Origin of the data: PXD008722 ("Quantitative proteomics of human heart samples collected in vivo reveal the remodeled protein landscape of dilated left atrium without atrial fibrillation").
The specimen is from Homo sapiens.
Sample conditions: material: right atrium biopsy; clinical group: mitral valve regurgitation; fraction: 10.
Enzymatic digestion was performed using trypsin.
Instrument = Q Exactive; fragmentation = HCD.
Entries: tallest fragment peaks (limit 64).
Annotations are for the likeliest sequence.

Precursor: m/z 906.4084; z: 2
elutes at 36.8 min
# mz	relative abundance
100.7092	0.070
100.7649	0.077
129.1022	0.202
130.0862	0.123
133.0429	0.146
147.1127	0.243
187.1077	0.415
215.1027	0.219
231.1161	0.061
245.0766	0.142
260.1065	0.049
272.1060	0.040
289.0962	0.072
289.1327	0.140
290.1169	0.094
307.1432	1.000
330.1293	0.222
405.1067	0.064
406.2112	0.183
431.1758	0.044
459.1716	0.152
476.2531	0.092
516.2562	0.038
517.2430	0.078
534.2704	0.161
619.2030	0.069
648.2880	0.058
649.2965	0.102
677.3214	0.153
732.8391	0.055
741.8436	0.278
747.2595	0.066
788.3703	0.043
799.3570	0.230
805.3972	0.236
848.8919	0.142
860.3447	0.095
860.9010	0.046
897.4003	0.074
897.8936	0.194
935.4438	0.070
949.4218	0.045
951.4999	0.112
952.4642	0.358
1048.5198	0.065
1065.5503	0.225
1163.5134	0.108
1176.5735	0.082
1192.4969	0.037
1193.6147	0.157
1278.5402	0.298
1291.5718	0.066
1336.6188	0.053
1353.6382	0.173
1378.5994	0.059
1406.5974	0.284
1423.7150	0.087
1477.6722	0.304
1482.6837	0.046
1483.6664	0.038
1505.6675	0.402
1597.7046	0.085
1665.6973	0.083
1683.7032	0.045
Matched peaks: 147.1127 [y(1) +K], 307.1432 [y(2) +C[+57.0215]], 406.2112 [y(3) +V], 534.2704 [y(4) +Q], 649.2965 [y(5) +D], 805.3972 [y(6) +R], 952.4642 [y(7) +F], 1065.5503 [y(8) +L], 1193.6147 [y(9) +Q], 1353.6382 [y(10) +C[+57.0215]], 677.3214 [y(10)++], 1482.6837 [y(11) +E], 741.8436 [y(11)++], 1597.7046 [y(12) +D], 799.3570 [y(12)++], 848.8919 [y(13)++ +V], 215.1027 [b(2) +DV], 330.1293 [b(3) +D], 459.1716 [b(4) +E], 619.2030 [b(5) +C[+57.0215]], 747.2595 [b(6) +Q], 860.3447 [b(7) +L], 1163.5134 [b(9) +FR], 1278.5402 [b(10) +D], 1406.5974 [b(11) +Q], 1505.6675 [b(12) +V], 1665.6973 [b(13) +C[+57.0215]], 129.1022 [y(1)-H2O], 130.0862 [y(1)-NH3], 289.1327 [y(2)-H2O], 290.1169 [y(2)-NH3], 516.2562 [y(4)-H2O], 517.2430 [y(4)-NH3], 788.3703 [y(6)-NH3], 935.4438 [y(7)-NH3], 1048.5198 [y(8)-NH3], 1176.5735 [y(9)-NH3], 1336.6188 [y(10)-NH3], 732.8391 [y(11)-H2O++], 187.1077 [a(2)], 431.1758 [a(4)], 1378.5994 [a(11)], 1477.6722 [a(12)], 897.4003 [p-H2O++], 897.8936 [p-NH3++], 245.0766 [DE internal], 260.1065 [VC[+57.0215] internal], 289.0962 [C[+57.0215]Q internal], 405.1067 [DEC[+57.0215] internal], 133.0429 [immonium C(cam)]
Plausible peptides:
1. DVDEC[+57.0215]QLFRDQVC[+57.0215]K - 0.99
Elemental formula: C74H118N22O27S2; Precursor error: +2.4 ppm; Bond coverage: 13 of 13; Source protein: Latent-transforming growth factor beta-binding protein 4 (LTBP4, Q8N2S1); Location: 1253-1266; Precursor neutral mass: 1810.802 Da